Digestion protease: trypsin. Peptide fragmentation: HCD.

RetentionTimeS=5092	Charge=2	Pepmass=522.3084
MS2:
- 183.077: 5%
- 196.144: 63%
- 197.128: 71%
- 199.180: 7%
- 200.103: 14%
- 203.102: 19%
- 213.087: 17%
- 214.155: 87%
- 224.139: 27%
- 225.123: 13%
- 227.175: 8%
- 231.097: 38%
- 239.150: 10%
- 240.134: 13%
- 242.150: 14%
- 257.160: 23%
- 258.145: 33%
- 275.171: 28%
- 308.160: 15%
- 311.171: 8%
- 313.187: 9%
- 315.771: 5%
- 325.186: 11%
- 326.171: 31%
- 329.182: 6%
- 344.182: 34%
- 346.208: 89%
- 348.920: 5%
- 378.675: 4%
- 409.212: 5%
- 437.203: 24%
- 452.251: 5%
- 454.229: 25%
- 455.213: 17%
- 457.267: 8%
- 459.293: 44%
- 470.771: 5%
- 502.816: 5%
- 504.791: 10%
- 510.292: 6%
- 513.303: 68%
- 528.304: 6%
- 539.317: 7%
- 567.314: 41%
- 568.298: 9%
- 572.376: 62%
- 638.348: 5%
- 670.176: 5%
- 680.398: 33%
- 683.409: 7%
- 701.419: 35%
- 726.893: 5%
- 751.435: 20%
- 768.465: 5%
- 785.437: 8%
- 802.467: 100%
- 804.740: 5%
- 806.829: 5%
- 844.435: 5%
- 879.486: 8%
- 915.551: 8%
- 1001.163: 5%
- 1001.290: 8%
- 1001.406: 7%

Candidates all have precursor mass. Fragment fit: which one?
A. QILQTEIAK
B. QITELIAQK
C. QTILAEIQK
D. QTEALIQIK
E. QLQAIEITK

Answer: B

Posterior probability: 0.99
Fragment ions: y2 275.171 | y3 346.208 | y4 459.293 | y5 572.376 | y6 701.419 | y7 802.467 | y8 915.551 | b2 242.150 | y2-H2O 257.160 | y2-NH3 258.145 | y3-NH3 329.182 | y6-H2O 683.409 | y7-NH3 785.437 | b2-H2O 224.139 | b2-NH3 225.123 | b3-H2O 325.186 | b3-NH3 326.171 | b4-H2O 454.229 | b4-NH3 455.213 | b5-H2O 567.314 | b5-NH3 568.298 | b6-H2O 680.398 | b7-H2O 751.435 | b8-H2O 879.486 | a2 214.155 | precursor-H2O²⁺ 513.303 | LI-CO internal 199.180 | AQ internal 200.103 | TE-CO internal 203.102 | TE-H2O internal 213.087 | LI internal 227.175 | TE internal 231.097 | IAQ internal 313.187 | ITE internal 344.182 | ITEL internal 457.267